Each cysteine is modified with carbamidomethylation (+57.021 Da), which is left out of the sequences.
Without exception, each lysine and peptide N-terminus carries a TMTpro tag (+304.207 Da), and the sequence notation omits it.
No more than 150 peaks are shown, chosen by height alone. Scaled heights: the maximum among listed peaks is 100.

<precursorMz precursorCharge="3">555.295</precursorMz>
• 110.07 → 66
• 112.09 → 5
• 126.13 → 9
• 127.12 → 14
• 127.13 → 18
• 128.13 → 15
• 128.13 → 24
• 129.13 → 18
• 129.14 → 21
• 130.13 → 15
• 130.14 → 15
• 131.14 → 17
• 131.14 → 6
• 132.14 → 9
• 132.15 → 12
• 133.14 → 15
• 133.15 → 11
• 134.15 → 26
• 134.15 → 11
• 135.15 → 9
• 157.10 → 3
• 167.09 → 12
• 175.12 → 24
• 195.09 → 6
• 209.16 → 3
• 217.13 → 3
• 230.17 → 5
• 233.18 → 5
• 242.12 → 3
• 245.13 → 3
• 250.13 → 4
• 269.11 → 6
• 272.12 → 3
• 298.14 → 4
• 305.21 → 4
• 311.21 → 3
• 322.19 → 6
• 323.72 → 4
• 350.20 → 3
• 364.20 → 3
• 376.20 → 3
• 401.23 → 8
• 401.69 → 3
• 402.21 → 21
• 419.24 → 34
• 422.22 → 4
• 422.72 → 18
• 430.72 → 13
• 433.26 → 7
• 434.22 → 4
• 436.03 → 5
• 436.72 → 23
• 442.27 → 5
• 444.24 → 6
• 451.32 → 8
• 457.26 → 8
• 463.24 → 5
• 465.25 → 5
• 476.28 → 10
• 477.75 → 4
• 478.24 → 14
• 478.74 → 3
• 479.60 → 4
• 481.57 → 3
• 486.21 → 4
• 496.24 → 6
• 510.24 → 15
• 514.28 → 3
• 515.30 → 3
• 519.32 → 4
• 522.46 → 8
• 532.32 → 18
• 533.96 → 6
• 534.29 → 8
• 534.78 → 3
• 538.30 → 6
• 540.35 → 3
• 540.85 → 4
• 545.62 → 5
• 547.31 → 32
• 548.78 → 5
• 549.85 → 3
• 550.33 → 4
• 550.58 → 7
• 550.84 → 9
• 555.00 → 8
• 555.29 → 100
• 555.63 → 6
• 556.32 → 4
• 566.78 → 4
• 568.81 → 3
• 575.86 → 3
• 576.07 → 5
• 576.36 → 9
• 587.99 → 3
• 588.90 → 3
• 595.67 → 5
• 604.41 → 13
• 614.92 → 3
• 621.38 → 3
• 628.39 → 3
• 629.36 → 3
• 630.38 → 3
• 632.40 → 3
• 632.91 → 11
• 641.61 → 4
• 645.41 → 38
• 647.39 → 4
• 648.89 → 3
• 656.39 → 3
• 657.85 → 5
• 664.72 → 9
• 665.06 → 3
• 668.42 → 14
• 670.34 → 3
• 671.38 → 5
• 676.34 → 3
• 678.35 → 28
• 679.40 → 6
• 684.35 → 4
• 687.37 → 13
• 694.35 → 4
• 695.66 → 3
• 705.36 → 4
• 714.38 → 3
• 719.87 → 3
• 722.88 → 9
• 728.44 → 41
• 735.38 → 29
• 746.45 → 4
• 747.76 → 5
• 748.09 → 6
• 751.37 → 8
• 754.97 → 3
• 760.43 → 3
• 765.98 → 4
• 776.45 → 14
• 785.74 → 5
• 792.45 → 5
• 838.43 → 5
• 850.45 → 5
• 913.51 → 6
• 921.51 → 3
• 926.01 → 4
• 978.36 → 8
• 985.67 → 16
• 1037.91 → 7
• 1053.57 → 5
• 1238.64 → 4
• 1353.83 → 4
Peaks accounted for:
175.12,y1
322.19,y2
419.24,y3
532.32,y4
645.41,y5
792.45,y6
465.25,y7 2+
476.28,b3
547.31,b4
678.35,b5
735.38,b6
436.72,b7 2+
510.24,b8 2+
566.78,b9 2+
402.21,y3-NH3
515.30,y4-NH3
728.44,y6-CH4SO
433.26,y7-CH4SO 2+
1238.64,y12-CH4SO
519.32,a4
533.96,precursor-CH4SO 3+
555.29,precursor 3+
110.07,imm H
112.09,imm R-NH3
305.21,cleaved tag
126.13,reporter ion
127.12,reporter ion
127.13,reporter ion
128.13,reporter ion
128.13,reporter ion
129.13,reporter ion
129.14,reporter ion
130.13,reporter ion
130.14,reporter ion
131.14,reporter ion
131.14,reporter ion
132.14,reporter ion
132.15,reporter ion
133.14,reporter ion
133.15,reporter ion
134.15,reporter ion
134.15,reporter ion
135.15,reporter ion
555.63,precursor 3+ 13C
Peptide: GGGAMGHM(ox)LLPFR
Posterior probability: 0.75
Not ruled out: GGGAM(ox)GHMLLPFR 0.20

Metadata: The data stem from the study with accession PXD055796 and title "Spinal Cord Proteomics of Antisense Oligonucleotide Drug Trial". Species: Homo sapiens. Recorded for this sample: run type: fraction series; material: spinal cord tissue; extract: high-pH reversed-phase peptide fraction; fraction: 25. The peptides result from digestion with trypsin. Instrument and fragmentation method: Orbitrap Astral, HCD.